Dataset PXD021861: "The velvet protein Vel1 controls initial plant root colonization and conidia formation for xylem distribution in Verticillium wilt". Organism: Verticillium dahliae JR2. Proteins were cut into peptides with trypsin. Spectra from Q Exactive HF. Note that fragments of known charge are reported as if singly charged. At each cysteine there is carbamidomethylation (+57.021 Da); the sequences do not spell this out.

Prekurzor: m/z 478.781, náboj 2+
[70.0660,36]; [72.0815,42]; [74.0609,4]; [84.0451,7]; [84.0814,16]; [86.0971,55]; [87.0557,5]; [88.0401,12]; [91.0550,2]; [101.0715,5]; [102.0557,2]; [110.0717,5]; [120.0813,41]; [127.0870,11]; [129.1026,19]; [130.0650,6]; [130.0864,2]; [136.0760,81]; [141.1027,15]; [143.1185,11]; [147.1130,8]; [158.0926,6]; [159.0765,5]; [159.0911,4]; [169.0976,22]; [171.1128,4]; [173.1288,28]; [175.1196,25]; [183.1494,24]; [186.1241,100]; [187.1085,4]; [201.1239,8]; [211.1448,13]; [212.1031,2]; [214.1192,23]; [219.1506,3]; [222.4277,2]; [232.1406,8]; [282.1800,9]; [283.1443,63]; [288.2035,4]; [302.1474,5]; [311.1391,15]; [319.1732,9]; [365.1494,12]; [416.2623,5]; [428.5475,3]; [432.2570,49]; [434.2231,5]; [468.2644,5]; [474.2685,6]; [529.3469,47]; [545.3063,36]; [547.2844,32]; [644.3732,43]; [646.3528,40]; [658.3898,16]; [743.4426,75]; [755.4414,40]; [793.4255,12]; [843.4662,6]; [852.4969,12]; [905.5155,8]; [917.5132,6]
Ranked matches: {"NVVDLQLR": 0.99}
Formula: C41H73N13O13; Theoretical neutral mass: 955.5451 Da; Bond coverage: 6 of 7; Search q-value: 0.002; Measured neutral mass: 955.547 Da; Order not fixed by the main ion series: N1-V2
Ions assigned:
  72.0815 imm. V
  84.0451 imm. Q-NH3
  86.0971 imm. L/I
  87.0557 a(1)
  88.0401 imm. D
  101.0715 imm. Q
  158.0926 y(1)-NH3
  175.1196 y(1)
  186.1241 a(2)
  214.1192 b(2)
  288.2035 y(2)
  416.2623 y(3)
  529.3469 y(4)
  644.3732 y(5)
  743.4426 y(6)